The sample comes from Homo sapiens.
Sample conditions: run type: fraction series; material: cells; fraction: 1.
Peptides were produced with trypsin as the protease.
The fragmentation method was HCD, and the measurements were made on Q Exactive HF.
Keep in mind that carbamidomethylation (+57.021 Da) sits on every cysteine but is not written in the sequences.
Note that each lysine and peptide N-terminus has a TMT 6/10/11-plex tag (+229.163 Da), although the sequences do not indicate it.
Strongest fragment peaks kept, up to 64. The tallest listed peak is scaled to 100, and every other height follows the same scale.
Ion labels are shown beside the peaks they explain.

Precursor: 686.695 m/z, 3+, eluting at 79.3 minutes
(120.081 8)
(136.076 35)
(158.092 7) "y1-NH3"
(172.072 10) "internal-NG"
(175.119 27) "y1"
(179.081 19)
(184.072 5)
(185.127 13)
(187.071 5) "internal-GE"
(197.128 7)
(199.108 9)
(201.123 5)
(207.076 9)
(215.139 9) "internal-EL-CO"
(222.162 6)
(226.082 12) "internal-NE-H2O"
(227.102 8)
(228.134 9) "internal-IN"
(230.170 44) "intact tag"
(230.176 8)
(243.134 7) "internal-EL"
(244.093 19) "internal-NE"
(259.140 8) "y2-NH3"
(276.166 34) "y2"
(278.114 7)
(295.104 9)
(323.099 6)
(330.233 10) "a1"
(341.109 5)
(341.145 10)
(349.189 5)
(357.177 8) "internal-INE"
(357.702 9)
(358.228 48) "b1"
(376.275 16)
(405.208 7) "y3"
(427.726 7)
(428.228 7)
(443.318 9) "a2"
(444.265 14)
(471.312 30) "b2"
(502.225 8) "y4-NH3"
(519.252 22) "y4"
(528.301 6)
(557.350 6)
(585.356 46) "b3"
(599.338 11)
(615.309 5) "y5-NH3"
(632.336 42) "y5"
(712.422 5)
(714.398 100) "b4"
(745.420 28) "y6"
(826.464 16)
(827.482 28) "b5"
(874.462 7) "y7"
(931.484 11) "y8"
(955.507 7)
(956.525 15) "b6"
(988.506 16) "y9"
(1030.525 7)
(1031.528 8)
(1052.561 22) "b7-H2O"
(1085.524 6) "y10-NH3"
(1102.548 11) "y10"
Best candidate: QINELENGGEILNETR
Match probability: 99%
Modified residues: only the fixed ones; Calculated mass: 2057.0592 Da; Bond coverage: 15 of 15; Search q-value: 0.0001; Protein's organism: Homo sapiens